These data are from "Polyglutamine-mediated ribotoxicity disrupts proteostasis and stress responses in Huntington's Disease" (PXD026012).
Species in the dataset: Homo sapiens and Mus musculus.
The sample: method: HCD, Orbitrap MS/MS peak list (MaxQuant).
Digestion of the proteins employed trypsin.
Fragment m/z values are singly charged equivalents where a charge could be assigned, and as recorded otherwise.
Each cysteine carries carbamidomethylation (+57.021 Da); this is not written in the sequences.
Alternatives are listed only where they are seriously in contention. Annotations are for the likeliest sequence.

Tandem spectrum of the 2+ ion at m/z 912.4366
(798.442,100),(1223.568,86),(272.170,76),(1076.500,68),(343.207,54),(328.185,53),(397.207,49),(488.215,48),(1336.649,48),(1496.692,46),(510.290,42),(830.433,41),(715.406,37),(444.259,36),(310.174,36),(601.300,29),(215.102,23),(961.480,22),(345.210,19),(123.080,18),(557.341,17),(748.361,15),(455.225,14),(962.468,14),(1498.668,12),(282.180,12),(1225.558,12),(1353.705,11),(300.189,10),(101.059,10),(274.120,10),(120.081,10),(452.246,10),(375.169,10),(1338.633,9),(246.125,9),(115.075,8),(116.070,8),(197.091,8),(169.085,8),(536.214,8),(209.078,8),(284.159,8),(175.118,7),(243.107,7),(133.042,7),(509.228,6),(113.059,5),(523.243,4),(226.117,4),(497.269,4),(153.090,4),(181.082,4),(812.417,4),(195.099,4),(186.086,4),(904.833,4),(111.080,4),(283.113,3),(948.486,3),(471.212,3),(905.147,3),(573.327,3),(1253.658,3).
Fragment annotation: y1+ +R = 175.118; y2+ +P = 272.170; y3+ +A = 343.207; y4+ +T = 444.259; y5+ +L = 557.341; y7+ +GT = 715.406; y8+ +D = 830.433; y9+ +M = 961.480; y10+ +D = 1076.500; y11+ +F = 1223.568; y12+ +L = 1336.649; y13+ +C = 1496.692; b2+ +[Acetyl]-AT = 215.102; b3+ +L = 328.185; b4+ +C = 488.215; b5+ +L = 601.300; b6+ +F = 748.361; y8-H2O+ = 812.417; b2-H2O+ = 197.091; b3-H2O+ = 310.174; a3+ = 300.189; int(LC-CO) = 246.125; int(LC) = 274.120; int(TLC) = 375.169; int(CLFD) = 536.214; F immonium = 120.081; C(cam) immonium = 133.042
Candidates:
- [Acetyl]-ATLCLFDMDGTLTAPR - 0.99
PTMs: acetylation on the N-terminus | Formula: C78H126N20O26S2 | Bonds covered: 13 of 15 | Protein: Phosphomannomutase 2 (Pmm2, Q9Z2M7) | Protein's organism: Mus musculus | Stretches of unproven order: A1-T2, G10-T11